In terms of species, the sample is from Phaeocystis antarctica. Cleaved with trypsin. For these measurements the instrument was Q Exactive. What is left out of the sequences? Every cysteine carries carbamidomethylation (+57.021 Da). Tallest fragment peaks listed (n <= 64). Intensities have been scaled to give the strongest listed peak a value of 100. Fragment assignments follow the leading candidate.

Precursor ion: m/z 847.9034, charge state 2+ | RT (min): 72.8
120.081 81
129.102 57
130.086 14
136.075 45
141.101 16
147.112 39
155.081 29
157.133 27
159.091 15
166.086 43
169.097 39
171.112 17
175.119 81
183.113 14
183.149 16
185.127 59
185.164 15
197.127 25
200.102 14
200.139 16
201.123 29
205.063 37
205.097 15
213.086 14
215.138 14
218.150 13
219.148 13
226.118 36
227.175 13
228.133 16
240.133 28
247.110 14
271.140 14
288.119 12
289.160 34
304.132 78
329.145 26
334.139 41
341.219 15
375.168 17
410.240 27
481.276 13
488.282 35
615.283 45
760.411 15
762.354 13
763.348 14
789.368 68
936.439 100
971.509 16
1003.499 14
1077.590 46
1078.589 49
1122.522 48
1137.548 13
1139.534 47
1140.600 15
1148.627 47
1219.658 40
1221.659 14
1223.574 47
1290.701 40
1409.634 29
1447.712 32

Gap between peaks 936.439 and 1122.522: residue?
Gap 186.083: tryptophan (W), residue mass 186.079.

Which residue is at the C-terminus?
R (arginine).

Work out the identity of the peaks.
175.119 = y1 +R; 488.282 = y4 +AIE; 789.368 = y7 +GED; 936.439 = y8 +F; 1122.522 = y9 +W; 1223.574 = y10 +T; 1409.634 = y12 +GE; 185.127 = b2 +IA; 157.133 = a2; 288.119 = int(TGE); 334.139 = int(FGE); 120.081 = Imm-F; 159.091 = Imm-W

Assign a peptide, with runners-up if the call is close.
IATGETWFGEDAIER
Assignment confidence: confident

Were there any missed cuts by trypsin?
Zero missed sites.

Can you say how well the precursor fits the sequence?
The calculated m/z comes out at 847.9047, for an error of -1.5 ppm.